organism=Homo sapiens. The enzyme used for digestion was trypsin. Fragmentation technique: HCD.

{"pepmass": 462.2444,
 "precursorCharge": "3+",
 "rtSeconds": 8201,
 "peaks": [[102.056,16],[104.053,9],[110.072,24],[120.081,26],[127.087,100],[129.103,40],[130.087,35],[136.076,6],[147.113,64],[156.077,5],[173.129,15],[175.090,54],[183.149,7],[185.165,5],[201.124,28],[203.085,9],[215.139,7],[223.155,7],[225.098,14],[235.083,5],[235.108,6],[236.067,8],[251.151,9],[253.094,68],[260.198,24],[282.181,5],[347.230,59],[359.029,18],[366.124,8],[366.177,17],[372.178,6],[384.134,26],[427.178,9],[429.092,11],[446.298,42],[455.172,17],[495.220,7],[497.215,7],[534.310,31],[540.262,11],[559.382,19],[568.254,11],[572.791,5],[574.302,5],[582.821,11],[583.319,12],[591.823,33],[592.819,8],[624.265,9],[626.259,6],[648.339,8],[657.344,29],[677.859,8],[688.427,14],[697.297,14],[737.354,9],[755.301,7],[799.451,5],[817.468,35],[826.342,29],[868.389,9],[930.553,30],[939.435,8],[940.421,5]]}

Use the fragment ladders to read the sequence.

For precursor m/z 462.2444 and charge 3+: neutral mass 1383.711 Da.

We read the y series from the C-terminus, starting from water plus a proton (19.018):
y1 147.113: +128.095 = K
y2 260.198: +113.085 = L/I
y3 347.230: +87.032 = S
y4 446.298: +99.068 = V
y5 559.382: +113.084 = L/I
y6 688.427: +129.045 = E
y7 817.468: +129.041 = E
y8 930.553: +113.085 = L/I
Remaining mass between the last y ion and MH+: 454.17 = residues not identified by this step

b ladder, starting at 1.007 for a proton, read from the N-terminus:
b2 203.085: +202.078 = a gap that fits A + M, or D + S, or T + T (order open)
b4 455.172: +252.087 = a gap that fits D + H (order open)
b5 568.254: +113.082 = L/I
b6 697.297: +129.043 = E
b7 826.342: +129.045 = E
b8 939.435: +113.093 = L/I

Partial sequence: <gap 202.078><gap 252.087>LEELVSLK. Any L could be I.

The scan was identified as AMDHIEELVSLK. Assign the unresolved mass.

- AM: calculated 202.078, observed 202.078
- DH: calculated 252.086, observed 252.087
The peptide's calculated mass is 1383.707 Da.

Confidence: 0.99
Explained peaks:
mz,ion
102.056,imm(E)
104.053,imm(M)
110.072,imm(H)
129.103,y1-H2O
130.087,y1-NH3
147.113,y1
173.129,int SL-CO
175.090,a2
201.124,int SL
203.085,b2
215.139,y4-NH3(2+)
223.155,int HI-CO
225.098,int DH-CO
251.151,int HI
253.094,int DH
260.198,y2
347.230,y3
366.177,int DHI
372.178,int IEE
384.134,int MDH
427.178,a4
446.298,y4
455.172,b4
495.220,int DHIE
497.215,int MDHI
534.310,y9(2+)
540.262,a5
559.382,y5
568.254,b5
582.821,y10-H2O(2+)
583.319,y10-H2O(2+) iso1
591.823,y10(2+)
648.339,y11-H2O(2+)
657.344,y11(2+)
688.427,y6
697.297,b6
799.451,y7-H2O
817.468,y7
826.342,b7
930.553,y8
939.435,b8